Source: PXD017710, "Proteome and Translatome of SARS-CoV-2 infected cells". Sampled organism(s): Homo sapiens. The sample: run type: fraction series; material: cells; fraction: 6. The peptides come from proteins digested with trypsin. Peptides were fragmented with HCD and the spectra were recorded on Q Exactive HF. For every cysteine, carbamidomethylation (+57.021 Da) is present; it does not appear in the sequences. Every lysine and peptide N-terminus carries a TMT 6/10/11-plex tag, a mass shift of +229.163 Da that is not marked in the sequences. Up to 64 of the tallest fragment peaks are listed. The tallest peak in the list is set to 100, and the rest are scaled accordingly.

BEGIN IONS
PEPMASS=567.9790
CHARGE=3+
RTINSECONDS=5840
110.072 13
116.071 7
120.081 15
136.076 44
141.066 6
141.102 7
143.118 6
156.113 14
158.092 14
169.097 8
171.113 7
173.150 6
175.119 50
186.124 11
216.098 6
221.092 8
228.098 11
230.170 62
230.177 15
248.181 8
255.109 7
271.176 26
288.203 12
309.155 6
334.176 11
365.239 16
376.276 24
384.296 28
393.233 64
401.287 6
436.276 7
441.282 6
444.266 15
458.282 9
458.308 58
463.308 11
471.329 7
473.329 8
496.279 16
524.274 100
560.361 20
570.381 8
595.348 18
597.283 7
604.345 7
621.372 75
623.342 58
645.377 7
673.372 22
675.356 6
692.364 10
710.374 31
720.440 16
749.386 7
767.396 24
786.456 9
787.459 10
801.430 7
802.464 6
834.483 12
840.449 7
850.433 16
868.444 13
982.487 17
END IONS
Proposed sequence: YMVSGTNVYGILR (confident, 99%)
Modified residues: only the fixed ones
Theoretical neutral mass: 1700.9123 Da
Matched intensity: 70%
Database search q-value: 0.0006
Protein match: GPI-anchor transamidase component GPAA1 (GPAA1, O43292)
Position in protein: 122-134
Species: Homo sapiens
Measured neutral mass: 1700.915 Da
Stretches of unproven order: none
Annotated peaks: 136.08 -> immonium Y, 143.12 -> internal GI-CO, 158.09 -> y1-NH3, 171.11 -> internal GI, 175.12 -> y1, 216.10 -> internal TN, 221.09 -> internal YG, 230.17 -> cleaved tag, 271.18 -> y2-NH3, 288.20 -> y2, 334.18 -> internal YGI, 365.24 -> a1, 393.23 -> b1, 401.29 -> y3, 441.28 -> y4-NH3, 458.31 -> y4, 496.28 -> a2, 524.27 -> b2, 595.35 -> a3, 604.35 -> y5-NH3, 621.37 -> y5, 623.34 -> b3, 692.36 -> b4-H2O, 710.37 -> b4, 720.44 -> y6, 749.39 -> b5-H2O, 767.40 -> b5, 834.48 -> y7, 840.45 -> a6, 850.43 -> b6-H2O, 868.44 -> b6, 982.49 -> b7